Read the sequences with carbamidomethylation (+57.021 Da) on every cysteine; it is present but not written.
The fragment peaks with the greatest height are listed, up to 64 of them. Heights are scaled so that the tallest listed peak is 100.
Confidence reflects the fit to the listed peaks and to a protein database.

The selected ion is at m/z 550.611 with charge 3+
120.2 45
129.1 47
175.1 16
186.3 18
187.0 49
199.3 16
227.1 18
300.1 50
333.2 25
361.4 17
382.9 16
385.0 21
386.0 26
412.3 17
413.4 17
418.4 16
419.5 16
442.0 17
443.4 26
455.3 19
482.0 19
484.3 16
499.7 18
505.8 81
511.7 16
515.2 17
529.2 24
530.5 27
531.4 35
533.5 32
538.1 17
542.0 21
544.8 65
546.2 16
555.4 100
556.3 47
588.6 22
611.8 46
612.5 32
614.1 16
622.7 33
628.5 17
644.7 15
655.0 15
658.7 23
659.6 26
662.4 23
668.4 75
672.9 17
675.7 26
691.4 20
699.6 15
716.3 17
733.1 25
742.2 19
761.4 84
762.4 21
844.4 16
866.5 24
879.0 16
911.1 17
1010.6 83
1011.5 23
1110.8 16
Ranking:
1. GAGELLVTSMDKDGTR [firm, 99%]
Formula: C67H116N20O26S | Cleavages seen: 11 of 15 | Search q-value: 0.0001 | Protein match: Imidazole glycerol phosphate synthase subunit HisF (hisF, A9W5U0) | Protein's organism: Methylorubrum extorquens | Precursor neutral mass: 1648.811 Da
Explained peaks: {"175.1": "y1", "333.2": "y3", "691.4": "y6", "455.3": "y8²⁺", "1010.6": "y9", "505.8": "y9²⁺", "555.4": "y10²⁺", "611.8": "y11²⁺", "668.4": "y12²⁺", "733.1": "y13²⁺", "761.4": "y14²⁺", "129.1": "b2", "186.3": "b3", "538.1": "b11²⁺", "659.6": "b13²⁺ or y12-H2O²⁺", "544.8": "parent-H2O³⁺", "1011.5": "y9+i"}

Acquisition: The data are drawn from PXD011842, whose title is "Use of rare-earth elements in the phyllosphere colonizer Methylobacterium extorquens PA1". Organism(s): Methylorubrum extorquens PA1. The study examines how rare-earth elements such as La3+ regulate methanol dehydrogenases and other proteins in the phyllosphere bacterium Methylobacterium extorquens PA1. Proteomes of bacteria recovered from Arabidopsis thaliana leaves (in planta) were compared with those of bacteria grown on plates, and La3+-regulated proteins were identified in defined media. Sample details: strain: PA1; material: bacterial cells; setting: in planta (Arabidopsis thaliana phyllosphere). The enzyme used for digestion was trypsin. Peptides were fragmented with HCD and the spectra were recorded on Orbitrap Fusion. Fragment tolerance: 0.5 m/z.